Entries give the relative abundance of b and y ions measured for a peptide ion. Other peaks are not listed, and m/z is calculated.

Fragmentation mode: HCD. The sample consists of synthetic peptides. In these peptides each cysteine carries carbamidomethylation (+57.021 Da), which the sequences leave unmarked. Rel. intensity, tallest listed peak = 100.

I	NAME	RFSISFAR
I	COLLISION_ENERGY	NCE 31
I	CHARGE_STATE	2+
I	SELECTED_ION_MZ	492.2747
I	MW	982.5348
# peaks
175.119 100 (y1+)
246.156 5 (y2+)
304.177 2 (b2+)
391.209 3 (b3+)
393.224 2 (y3+)
480.257 13 (y4+)
504.293 13 (b4+)
591.325 34 (b5+)
593.341 11 (y5+)
680.373 50 (y6+)
738.393 46 (b6+)
809.430 48 (b7+)
827.441 83 (y7+)
$$$$

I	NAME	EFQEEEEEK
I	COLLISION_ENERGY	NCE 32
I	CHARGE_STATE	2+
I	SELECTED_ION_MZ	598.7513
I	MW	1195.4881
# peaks
147.113 23 (y1+)
276.155 33 (y2+)
277.118 10 (b2+)
405.198 23 (y3+)
460.696 6 (y7++)
534.241 48 (y4+)
663.283 63 (y5+)
792.326 100 (y6+)
920.384 40 (y7+)
1067.453 3 (y8+)
$$$$

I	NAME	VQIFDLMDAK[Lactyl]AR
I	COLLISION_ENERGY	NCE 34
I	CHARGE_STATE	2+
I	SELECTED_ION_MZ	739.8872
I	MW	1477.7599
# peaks
175.119 22 (y1+)
228.134 100 (b2+)
246.156 5 (y2+)
341.218 12 (b3+)
446.272 7 (y3+)
517.309 38 (y4+)
632.336 20 (y5+)
763.377 34 (y6+)
876.461 40 (y7+)
991.488 46 (y8+)
1138.556 81 (y9+)
1233.618 2 (b10+)
1251.640 71 (y10+)
$$$$

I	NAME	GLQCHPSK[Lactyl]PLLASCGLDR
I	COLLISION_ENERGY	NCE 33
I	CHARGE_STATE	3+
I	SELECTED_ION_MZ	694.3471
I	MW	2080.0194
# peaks
171.113 23 (b2+)
175.119 100 (y1+)
290.146 10 (y2+)
299.171 11 (b3+)
403.230 8 (y3+)
460.251 61 (y4+)
980.462 9 (b8+)
1012.506 7 (y17++)
1077.515 5 (b9+)
$$$$

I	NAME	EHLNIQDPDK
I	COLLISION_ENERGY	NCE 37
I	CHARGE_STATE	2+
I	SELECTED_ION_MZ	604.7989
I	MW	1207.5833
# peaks
147.113 26 (y1+)
262.140 26 (y2+)
267.109 64 (b2+)
359.193 100 (y3+)
380.193 27 (b3+)
474.219 16 (y4+)
494.236 10 (b4+)
540.278 6 (y9++)
602.278 8 (y5+)
607.320 4 (b5+)
715.362 6 (y6+)
829.405 18 (y7+)
850.405 2 (b7+)
942.489 22 (y8+)
$$$$

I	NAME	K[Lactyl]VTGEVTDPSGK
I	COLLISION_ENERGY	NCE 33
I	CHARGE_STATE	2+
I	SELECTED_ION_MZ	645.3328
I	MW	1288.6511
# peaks
147.113 5 (y1+)
204.134 9 (y2+)
291.166 5 (y3+)
300.192 24 (b2+)
388.219 100 (y4+)
401.239 18 (b3+)
458.261 2 (b4+)
503.246 10 (y5+)
587.304 4 (b5+)
604.294 16 (y6+)
686.372 1 (b6+)
703.362 12 (y7+)
832.405 5 (y8+)
889.426 21 (y9+)
902.447 2 (b8+)
990.474 95 (y10+)
1089.542 12 (y11+)
$$$$